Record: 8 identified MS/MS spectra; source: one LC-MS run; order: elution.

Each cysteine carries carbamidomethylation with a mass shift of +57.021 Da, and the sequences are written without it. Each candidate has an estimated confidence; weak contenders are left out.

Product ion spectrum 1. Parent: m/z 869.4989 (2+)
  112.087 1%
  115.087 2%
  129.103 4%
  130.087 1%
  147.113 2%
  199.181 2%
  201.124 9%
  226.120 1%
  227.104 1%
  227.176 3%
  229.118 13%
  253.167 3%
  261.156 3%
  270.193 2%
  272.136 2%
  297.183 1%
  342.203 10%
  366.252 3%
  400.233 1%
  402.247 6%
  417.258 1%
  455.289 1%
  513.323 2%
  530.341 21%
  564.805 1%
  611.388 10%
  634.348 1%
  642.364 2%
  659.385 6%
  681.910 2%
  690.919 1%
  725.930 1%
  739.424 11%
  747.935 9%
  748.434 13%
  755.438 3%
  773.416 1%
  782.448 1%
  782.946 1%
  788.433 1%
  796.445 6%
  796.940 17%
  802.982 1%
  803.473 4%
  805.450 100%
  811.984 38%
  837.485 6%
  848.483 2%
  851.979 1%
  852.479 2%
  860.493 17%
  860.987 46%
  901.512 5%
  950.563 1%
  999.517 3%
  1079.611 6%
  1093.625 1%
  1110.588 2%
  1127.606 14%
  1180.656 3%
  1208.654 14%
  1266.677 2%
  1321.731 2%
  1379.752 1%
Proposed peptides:
1. DILLRPELEELRNK: very strong
Molecular formula: C76H132N22O24; Organism: Homo sapiens
Explained peaks: 147.113 y1 | 261.156 y2 | 417.258 y3 | 530.341 y4 | 659.385 y5 | 788.433 y6 | 901.512 y7 | 1127.606 y9 | 642.364 y10 2+ | 755.438 y12 2+ | 811.984 y13 2+ | 229.118 b2 | 342.203 b3 | 455.289 b4 | 611.388 b5 | 837.485 b7 | 950.563 b8 | 1079.611 b9 | 1208.654 b10 | 1321.731 b11 | 739.424 b12 2+ | 796.445 b13 2+ | 129.103 y1-H2O | 130.087 y1-NH3 | 400.233 y3-NH3 | 1110.588 y9-NH3 | 1266.677 y10-NH3 | 802.982 y13-H2O 2+ | 803.473 y13-NH3 2+ | 201.124 a2 | 1180.656 a10 | 860.493 p-H2O 2+ | 860.987 p-NH3 2+ | 199.181 int IL-CO | 227.104 int PE | 227.176 int IL | 270.193 int LR | 112.087 immonium R-NH3

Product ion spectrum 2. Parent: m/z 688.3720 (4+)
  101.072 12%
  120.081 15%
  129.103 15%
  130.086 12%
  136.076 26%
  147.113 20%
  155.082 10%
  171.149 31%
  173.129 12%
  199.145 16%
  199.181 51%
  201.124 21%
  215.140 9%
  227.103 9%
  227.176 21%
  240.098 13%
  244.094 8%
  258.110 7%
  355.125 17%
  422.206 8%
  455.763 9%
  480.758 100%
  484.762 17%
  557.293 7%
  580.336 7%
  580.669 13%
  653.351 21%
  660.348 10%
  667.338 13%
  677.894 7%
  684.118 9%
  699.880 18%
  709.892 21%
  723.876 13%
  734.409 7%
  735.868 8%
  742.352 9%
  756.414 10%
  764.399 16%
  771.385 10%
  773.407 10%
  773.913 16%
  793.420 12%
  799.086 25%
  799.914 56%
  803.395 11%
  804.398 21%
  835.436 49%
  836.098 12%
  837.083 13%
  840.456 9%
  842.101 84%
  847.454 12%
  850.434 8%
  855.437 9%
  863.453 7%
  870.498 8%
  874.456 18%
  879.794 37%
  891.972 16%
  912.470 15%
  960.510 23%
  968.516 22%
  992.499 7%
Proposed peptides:
1. LLEQRAEQLAAEAERDQPLRAQSK: very strong
Molecular formula: C115H196N38O40; Organism: Homo sapiens
Explained peaks: 147.113 y1 | 699.880 y12 2+ | 764.399 y13 2+ | 799.914 y14 2+ | 835.436 y15 2+ | 557.293 y15 3+ | 891.972 y16 2+ | 799.086 y21 3+ | 842.101 y22 3+ | 879.794 y23 3+ | 227.176 b2 | 840.456 b7 | 968.516 b8 | 484.762 b8 2+ | 912.470 b16 2+ | 773.407 b20 3+ | 129.103 y1-H2O | 130.086 y1-NH3 | 455.763 y8-NH3 2+ | 199.181 a2 | 684.118 p-NH3 4+ | 240.098 int EQ-H2O | 244.094 int DQ | 258.110 int EQ | 101.072 immonium Q

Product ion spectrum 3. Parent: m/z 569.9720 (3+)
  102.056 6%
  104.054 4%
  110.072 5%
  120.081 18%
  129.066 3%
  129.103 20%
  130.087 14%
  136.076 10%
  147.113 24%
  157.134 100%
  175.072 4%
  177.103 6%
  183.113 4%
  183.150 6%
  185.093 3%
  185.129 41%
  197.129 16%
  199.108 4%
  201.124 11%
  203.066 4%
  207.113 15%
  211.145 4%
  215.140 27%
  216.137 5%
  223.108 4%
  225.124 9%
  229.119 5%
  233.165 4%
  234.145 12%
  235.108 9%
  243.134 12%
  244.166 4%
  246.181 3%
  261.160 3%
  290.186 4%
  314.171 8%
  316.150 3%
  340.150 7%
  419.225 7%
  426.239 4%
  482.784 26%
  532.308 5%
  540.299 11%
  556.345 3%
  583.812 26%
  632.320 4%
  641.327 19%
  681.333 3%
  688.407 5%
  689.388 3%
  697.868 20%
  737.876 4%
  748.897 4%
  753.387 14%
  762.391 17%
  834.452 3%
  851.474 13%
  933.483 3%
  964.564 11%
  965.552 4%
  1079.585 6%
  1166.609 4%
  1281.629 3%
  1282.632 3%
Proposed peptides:
1. ALELDSN[Deamidated]LYRIGQSK: very strong
Molecular formula: C74H122N20O26; Organism: Homo sapiens
Explained peaks: 147.113 y1 | 234.145 y2 | 419.225 y4 | 532.308 y5 | 688.407 y6 | 851.474 y7 | 426.239 y7 2+ | 964.564 y8 | 482.784 y8 2+ | 1079.585 y9 | 540.299 y9 2+ | 1166.609 y10 | 583.812 y10 2+ | 641.327 y11 2+ | 697.868 y12 2+ | 762.391 y13 2+ | 185.129 b2 | 314.171 b3 | 737.876 b13 2+ | 129.103 y1-H2O | 130.087 y1-NH3 | 216.137 y2-H2O | 834.452 y7-NH3 | 632.320 y11-H2O 2+ | 753.387 y13-H2O 2+ | 157.134 a2 | 175.072 int DS-CO | 201.124 int LD-CO | 203.066 int DS | 215.140 int LE-CO | 225.124 int LE-H2O | 229.119 int LD | 243.134 int LE | 316.150 int LDS | 102.056 immonium E | 136.076 immonium Y

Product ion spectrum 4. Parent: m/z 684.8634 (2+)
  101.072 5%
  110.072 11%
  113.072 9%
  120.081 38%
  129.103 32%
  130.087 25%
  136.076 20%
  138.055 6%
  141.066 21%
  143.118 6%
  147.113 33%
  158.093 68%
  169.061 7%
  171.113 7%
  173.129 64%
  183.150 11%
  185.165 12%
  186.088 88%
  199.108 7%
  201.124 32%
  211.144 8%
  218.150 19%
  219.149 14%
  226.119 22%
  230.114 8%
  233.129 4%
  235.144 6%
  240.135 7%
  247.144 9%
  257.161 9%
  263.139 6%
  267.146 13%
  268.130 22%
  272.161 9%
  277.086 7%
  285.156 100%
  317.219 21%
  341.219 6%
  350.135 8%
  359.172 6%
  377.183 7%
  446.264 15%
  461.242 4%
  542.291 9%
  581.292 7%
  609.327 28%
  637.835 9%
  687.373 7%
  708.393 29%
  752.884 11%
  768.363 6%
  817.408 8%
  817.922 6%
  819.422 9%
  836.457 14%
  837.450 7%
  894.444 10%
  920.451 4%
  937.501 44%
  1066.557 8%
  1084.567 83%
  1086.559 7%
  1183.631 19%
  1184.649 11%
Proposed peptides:
1. NAVFTQVYEGLK: very strong
Molecular formula: C63H97N15O19; Organism: Homo sapiens
Explained peaks: 147.113 y1 | 317.219 y3 | 446.264 y4 | 609.327 y5 | 708.393 y6 | 836.457 y7 | 937.501 y8 | 1084.567 y9 | 1183.631 y10 | 186.088 b2 | 285.156 b3 | 129.103 y1-H2O | 130.087 y1-NH3 | 819.422 y7-NH3 | 1066.557 y9-H2O | 169.061 b2-NH3 | 267.146 b3-H2O | 268.130 b3-NH3 | 158.093 a2 | 257.161 a3 | 143.118 int AV-CO | 171.113 int AV | 219.149 int VF-CO | 230.114 int TQ | 235.144 int VY-CO | 247.144 int VF | 263.139 int VY | 350.135 int YEG | 359.172 int FTQ-H2O | 377.183 int FTQ | 101.072 immonium Q | 120.081 immonium F | 136.076 immonium Y

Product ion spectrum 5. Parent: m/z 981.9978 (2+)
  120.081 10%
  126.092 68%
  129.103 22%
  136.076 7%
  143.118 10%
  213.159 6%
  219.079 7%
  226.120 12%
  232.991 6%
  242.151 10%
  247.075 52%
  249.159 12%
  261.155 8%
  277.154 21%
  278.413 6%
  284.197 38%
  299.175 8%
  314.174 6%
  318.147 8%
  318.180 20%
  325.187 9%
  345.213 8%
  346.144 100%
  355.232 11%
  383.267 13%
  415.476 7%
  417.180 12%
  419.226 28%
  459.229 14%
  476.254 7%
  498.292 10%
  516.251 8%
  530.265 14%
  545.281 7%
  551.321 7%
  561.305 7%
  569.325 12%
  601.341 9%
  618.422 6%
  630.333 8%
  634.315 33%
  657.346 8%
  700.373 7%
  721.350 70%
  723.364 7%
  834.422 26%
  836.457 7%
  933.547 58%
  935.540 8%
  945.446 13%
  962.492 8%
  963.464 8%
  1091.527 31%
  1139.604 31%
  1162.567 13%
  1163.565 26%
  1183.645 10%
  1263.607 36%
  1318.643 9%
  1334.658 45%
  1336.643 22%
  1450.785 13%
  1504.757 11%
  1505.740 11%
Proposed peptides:
1. MDVLK[Acetyl]ATAEQISSQTGNK: very strong
Molecular formula: C81H139N23O31S; Organism: Homo sapiens
Explained peaks: 261.155 y2 | 318.180 y3 | 419.226 y4 | 634.315 y6 | 721.350 y7 | 834.422 y8 | 962.492 y9 | 1091.527 y10 | 1162.567 y11 | 1263.607 y12 | 1334.658 y13 | 1504.757 y14 | 247.075 b2 | 346.144 b3 | 459.229 b4 | 700.373 b6 | 129.103 y1-H2O | 530.265 y5-NH3 | 945.446 y9-NH3 | 219.079 a2 | 318.147 a3 | 213.159 int VL | 242.151 int K[Acetyl]A | 284.197 int LK[Acetyl] | 355.232 int LK[Acetyl]A | 383.267 int VLK[Acetyl] | 498.292 int DVLK[Acetyl] | 126.092 immonium K(ac)-NH3 | 143.118 immonium K(ac)

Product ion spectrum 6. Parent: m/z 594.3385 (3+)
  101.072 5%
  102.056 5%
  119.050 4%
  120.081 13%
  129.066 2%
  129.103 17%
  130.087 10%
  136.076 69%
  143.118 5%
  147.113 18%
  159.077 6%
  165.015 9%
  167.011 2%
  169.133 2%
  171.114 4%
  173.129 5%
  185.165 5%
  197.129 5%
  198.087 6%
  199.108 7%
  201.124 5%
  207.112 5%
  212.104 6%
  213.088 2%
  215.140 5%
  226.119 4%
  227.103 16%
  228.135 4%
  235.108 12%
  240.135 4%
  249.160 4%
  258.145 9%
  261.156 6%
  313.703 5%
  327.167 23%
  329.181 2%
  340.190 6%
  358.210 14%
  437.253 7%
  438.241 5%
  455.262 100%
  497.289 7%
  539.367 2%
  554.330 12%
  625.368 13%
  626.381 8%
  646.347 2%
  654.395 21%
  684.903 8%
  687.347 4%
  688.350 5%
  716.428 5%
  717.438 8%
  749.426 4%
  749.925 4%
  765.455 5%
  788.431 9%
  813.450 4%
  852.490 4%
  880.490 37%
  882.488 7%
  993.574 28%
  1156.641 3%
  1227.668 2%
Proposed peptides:
1. N[Deamidated]GIRLVPELYAVPPNK: very strong
Molecular formula: C82H133N21O23; Organism: Homo sapiens
Explained peaks: 147.113 y1 | 261.156 y2 | 358.210 y3 | 455.262 y4 | 228.135 y4 2+ | 554.330 y5 | 625.368 y6 | 788.431 y7 | 654.395 b6 | 880.490 b8 | 993.574 b9 | 497.289 b9 2+ | 1156.641 b10 | 1227.668 b11 | 129.103 y1-H2O | 130.087 y1-NH3 | 437.253 y4-H2O | 258.145 a3 | 852.490 a8 | 143.118 int GI-CO | 169.133 int VP-CO | 171.114 int GI | 197.129 int VP | 199.108 int PE-CO | 207.112 int YA-CO | 212.104 int PN | 227.103 int PE | 235.108 int YA | 340.190 int PEL | 102.056 immonium E | 136.076 immonium Y

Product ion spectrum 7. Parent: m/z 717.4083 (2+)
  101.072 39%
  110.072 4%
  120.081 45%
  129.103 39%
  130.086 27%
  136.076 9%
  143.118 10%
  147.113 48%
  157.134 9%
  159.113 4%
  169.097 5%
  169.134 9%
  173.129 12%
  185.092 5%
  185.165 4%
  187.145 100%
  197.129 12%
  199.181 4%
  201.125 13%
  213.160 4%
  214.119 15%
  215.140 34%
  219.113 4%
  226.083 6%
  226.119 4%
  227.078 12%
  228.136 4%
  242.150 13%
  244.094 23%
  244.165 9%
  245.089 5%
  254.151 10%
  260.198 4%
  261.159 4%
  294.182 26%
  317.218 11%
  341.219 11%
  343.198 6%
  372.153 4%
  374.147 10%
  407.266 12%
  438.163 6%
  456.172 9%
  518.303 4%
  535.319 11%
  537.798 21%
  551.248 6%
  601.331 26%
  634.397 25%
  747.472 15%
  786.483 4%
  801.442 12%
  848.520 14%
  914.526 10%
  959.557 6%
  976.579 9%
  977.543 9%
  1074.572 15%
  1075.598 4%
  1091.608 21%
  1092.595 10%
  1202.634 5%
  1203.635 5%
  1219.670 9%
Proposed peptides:
1. TLQDQTLVQIFK: very strong
Molecular formula: C65H108N16O20; Organism: Homo sapiens
Explained peaks: 147.113 y1 | 294.182 y2 | 407.266 y3 | 535.319 y4 | 634.397 y5 | 747.472 y6 | 848.520 y7 | 976.579 y8 | 1091.608 y9 | 1219.670 y10 | 215.140 b2 | 343.198 b3 | 129.103 y1-H2O | 130.086 y1-NH3 | 518.303 y4-NH3 | 959.557 y8-NH3 | 1074.572 y9-NH3 | 537.798 y9-NH3 2+ | 1202.634 y10-NH3 | 601.331 y10-H2O 2+ | 197.129 b2-H2O | 187.145 a2 | 185.165 int LV-CO | 213.160 int LV | 228.136 int VQ | 242.150 int LQ | 244.094 int QD | 261.159 int IF | 341.219 int LVQ | 372.153 int QDQ | 101.072 immonium Q | 120.081 immonium F | 1203.635 y10-NH3 13C

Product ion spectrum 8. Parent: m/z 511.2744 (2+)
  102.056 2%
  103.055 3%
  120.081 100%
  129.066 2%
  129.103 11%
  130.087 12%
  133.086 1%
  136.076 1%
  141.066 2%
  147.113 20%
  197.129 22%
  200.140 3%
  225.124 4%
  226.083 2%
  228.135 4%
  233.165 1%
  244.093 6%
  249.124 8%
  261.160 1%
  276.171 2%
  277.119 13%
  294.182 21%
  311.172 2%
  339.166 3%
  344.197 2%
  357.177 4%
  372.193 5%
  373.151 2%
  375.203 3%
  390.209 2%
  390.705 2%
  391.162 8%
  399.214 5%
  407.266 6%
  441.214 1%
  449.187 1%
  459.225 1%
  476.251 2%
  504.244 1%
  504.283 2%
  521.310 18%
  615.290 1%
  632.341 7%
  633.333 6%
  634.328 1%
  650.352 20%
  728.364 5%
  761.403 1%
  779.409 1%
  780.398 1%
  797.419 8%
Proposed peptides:
1. [Gln->pyro-Glu]-QLFENLFK: very strong
Molecular formula: C50H72N10O13; Organism: Homo sapiens
Explained peaks: 147.113 y1 | 294.182 y2 | 407.266 y3 | 521.310 y4 | 261.160 y4 2+ | 650.352 y5 | 797.419 y6 | 399.214 y6 2+ | 225.124 b2 | 372.193 b3 | 728.364 b6 | 129.103 y1-H2O | 130.087 y1-NH3 | 276.171 y2-H2O | 504.283 y4-NH3 | 632.341 y5-H2O | 779.409 y6-H2O | 780.398 y6-NH3 | 390.209 y6-H2O 2+ | 390.705 y6-NH3 2+ | 197.129 a2 | 344.197 a3 | 200.140 int NL-CO | 226.083 int EN-H2O | 228.135 int NL | 244.093 int EN | 249.124 int FE-CO | 277.119 int FE | 339.166 int ENL-H2O | 357.177 int ENL | 373.151 int FEN-H2O | 375.203 int NLF | 391.162 int FEN | 504.244 int LFEN | 102.056 immonium E | 120.081 immonium F

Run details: Source species: Homo sapiens. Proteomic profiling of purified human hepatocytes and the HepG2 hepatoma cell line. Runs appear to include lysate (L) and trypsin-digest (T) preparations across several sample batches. The sample: method: Q Exactive, LC-MS/MS. The sample was digested using trypsin. Fragmentation technique: HCD.